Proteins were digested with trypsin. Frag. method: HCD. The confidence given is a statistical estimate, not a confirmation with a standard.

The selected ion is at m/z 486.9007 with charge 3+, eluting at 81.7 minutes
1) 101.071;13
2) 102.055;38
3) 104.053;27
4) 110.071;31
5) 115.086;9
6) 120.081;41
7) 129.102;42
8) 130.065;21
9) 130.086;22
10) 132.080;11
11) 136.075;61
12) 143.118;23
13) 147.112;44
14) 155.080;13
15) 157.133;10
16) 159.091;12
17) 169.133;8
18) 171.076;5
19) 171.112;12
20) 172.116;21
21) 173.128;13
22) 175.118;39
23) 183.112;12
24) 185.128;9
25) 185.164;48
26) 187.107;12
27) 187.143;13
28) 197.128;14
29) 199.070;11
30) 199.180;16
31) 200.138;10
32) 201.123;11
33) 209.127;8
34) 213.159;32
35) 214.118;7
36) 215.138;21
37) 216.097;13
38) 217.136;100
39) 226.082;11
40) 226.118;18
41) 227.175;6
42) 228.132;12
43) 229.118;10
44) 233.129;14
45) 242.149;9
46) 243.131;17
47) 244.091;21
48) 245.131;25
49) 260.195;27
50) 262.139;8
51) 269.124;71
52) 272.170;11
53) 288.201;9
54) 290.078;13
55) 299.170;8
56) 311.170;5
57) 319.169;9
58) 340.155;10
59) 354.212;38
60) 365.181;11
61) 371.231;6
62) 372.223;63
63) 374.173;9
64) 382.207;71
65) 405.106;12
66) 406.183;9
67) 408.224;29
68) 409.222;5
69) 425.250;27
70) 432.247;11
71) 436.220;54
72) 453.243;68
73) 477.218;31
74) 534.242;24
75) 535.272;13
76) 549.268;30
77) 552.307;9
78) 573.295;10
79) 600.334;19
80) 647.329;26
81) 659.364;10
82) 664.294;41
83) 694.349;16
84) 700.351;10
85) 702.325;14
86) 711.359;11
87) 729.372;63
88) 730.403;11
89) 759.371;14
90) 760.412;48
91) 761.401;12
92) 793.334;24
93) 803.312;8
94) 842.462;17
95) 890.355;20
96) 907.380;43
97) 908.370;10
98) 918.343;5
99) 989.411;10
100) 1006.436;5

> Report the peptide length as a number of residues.
13 amino acid residues.

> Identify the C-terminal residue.
K, that is, lysine.

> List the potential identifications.
PGNLAVNEDC[Carbamidomethyl]ELK - secure

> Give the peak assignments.
102.06 (imm. E); 129.10 (y1-H2O); 130.09 (y1-NH3); 147.11 (y1); 155.08 (b2); 260.20 (y2); 269.12 (b3); 299.17 (NLA internal); 354.21 (a4); 365.18 (b4-NH3); 371.23 (y3-H2O); 382.21 (b4); 405.11 (EDC[Carbamidomethyl] internal); 425.25 (a5); 436.22 (b5-NH3); 453.24 (b5); 549.27 (y4); 552.31 (b6); 664.29 (y5); 793.33 (y6); 890.36 (y7-NH3); 907.38 (y7); 989.41 (y8-NH3); 1006.44 (y8)

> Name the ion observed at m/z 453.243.
For m/z 453.243, the assignment is b5: the first 5 residues (PGNLA), charge 1+.

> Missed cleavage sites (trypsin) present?
No site was missed.

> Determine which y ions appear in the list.
y1, y2, y4, y5, y6, y7 and y8.

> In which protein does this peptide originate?
Mitogen-activated protein kinase 12 (MAPK12, P53778), residues 156 to 168 (shared; other genes: 1).